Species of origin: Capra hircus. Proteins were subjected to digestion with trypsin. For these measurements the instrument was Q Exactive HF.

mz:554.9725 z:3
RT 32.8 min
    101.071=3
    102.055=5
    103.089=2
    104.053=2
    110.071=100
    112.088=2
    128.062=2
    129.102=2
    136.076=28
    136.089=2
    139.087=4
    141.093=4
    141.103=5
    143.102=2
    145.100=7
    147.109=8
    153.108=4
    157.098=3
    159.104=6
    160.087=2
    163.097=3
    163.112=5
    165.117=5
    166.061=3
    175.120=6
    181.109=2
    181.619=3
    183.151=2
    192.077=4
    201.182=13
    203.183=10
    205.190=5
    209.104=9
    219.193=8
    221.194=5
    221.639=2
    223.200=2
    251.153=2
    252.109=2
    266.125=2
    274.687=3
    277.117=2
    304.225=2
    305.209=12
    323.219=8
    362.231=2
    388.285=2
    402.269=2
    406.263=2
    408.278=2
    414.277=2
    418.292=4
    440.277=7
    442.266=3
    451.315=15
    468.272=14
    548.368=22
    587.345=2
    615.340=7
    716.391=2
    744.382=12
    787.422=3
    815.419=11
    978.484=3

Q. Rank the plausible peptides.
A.
  (+304.21)-YFEAYHPK(+304.21), probability 0.99

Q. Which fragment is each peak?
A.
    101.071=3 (?)
    102.055=5 (immonium E)
    103.089=2 (?)
    104.053=2 (?)
    110.071=100 (immonium H)
    112.088=2 (?)
    128.062=2 (?)
    129.102=2 (?)
    136.076=28 (immonium Y)
    136.089=2 (?)
    139.087=4 (?)
    141.093=4 (?)
    141.103=5 (?)
    143.102=2 (?)
    145.100=7 (?)
    147.109=8 (?)
    153.108=4 (?)
    157.098=3 (?)
    159.104=6 (?)
    160.087=2 (?)
    163.097=3 (?)
    163.112=5 (?)
    165.117=5 (?)
    166.061=3 (?)
    175.120=6 (?)
    181.109=2 (?)
    181.619=3 (?)
    183.151=2 (?)
    192.077=4 (?)
    201.182=13 (?)
    203.183=10 (?)
    205.190=5 (?)
    209.104=9 (?)
    219.193=8 (?)
    221.194=5 (?)
    221.639=2 (?)
    223.200=2 (?)
    251.153=2 (?)
    252.109=2 (?)
    266.125=2 (?)
    274.687=3 (y2 2+)
    277.117=2 (internal-FE)
    304.225=2 (?)
    305.209=12 (intact tag)
    323.219=8 (?)
    362.231=2 (?)
    388.285=2 (?)
    402.269=2 (?)
    406.263=2 (?)
    408.278=2 (?)
    414.277=2 (?)
    418.292=4 (?)
    440.277=7 (a1)
    442.266=3 (?)
    451.315=15 (y1)
    468.272=14 (b1)
    548.368=22 (y2)
    587.345=2 (a2)
    615.340=7 (b2)
    716.391=2 (a3)
    744.382=12 (b3)
    787.422=3 (a4)
    815.419=11 (b4)
    978.484=3 (b5)

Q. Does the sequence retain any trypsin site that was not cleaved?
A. There are none.

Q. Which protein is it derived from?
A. 2'-deoxynucleoside 5'-phosphate N-hydrolase 1 (DNPH1, A0A452EMT6), residues 181 to 188.